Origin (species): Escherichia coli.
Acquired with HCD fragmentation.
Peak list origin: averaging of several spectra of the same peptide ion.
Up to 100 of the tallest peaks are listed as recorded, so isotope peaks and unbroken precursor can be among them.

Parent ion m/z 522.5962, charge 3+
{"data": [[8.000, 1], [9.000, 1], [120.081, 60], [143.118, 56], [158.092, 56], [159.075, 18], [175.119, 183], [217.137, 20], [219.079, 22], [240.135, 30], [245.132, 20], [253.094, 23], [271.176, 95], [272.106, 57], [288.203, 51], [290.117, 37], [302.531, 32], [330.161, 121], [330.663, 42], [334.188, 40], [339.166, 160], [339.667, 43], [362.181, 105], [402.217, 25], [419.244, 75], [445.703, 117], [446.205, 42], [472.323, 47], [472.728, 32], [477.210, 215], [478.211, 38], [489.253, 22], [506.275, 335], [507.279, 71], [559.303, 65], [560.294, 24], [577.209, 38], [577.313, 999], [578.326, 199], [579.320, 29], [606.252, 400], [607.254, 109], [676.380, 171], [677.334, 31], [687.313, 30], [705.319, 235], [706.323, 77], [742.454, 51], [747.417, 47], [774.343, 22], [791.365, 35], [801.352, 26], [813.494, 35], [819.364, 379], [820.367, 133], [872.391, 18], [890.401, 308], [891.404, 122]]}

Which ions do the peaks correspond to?
577.313 y(5), 606.252 b(5), 819.364 b(7), 506.275 y(4), 890.401 b(8), 705.319 b(6), 477.210 b(4), 578.326 y(5)+i, 175.119 y(1), 676.380 y(6), 820.367 b(7)+i, 891.404 b(8)+i, 445.703 b(8)²⁺, 607.254 b(5)+i, 362.181 b(3), 271.176 y(2)-NH3, 706.323 b(6)+i, 419.244 y(3), 507.279 y(4)+i, 559.303 y(5)-H2O, 272.106 internal-ASM-H2O, 158.092 y(1)-NH3, 288.203 y(2), 747.417 y(7), 446.205 b(8)²⁺+i, 334.188 a(3), 478.211 b(4)+i, 290.117 internal-ASM, 791.365 a(7), 677.334 a(6), 687.313 b(6)-H2O, 579.320 y(5)+2i, 801.352 b(7)-H2O, 402.217 y(3)-NH3, 253.094 internal-HD, 489.253 y(4)-NH3, 219.079 internal-SM, 217.137 internal-ML-CO, 245.132 internal-ML, 872.391 b(8)-H2O, 159.075 internal-AS

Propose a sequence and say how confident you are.
  Q(pyro)LHDEVNAVASMLR: confident, 99%